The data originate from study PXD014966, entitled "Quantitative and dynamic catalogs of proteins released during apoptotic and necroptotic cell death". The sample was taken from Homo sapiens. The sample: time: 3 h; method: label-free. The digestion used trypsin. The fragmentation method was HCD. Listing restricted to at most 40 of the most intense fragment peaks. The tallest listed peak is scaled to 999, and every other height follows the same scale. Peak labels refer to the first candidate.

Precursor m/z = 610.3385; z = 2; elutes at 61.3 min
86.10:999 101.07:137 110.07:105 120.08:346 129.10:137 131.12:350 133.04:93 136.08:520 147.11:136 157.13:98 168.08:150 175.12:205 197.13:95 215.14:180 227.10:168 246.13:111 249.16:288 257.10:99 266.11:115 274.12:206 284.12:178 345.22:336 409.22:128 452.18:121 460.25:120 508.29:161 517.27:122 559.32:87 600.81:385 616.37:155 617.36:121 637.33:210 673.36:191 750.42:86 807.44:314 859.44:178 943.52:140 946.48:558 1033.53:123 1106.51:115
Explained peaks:
147.11 y1 +K
616.37 y5
943.52 y8 +NNV
129.10 y1-H2O
249.16 a2
86.10 imm(L/I)
101.07 imm(Q)
136.08 imm(Y)
Match: YLNNVVEQLK (highly likely, 90%)
Molecular formula: C55H90N14O17 | Mass error: +1.3 ppm | Explained intensity: 30% | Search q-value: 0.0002 | Species: Homo sapiens | Residues whose order the peaks leave open: Y1-L2, N3-V5, V6-L9
Looks chimeric with: IC(cam)SWNVDGLR, charge 2, m/z 610.30; its peaks: y1 175.12, b2 274.12, y3 345.22, y4 460.25, y5 559.32, y6 673.36, y7 859.44, y8 946.48, y9 1106.51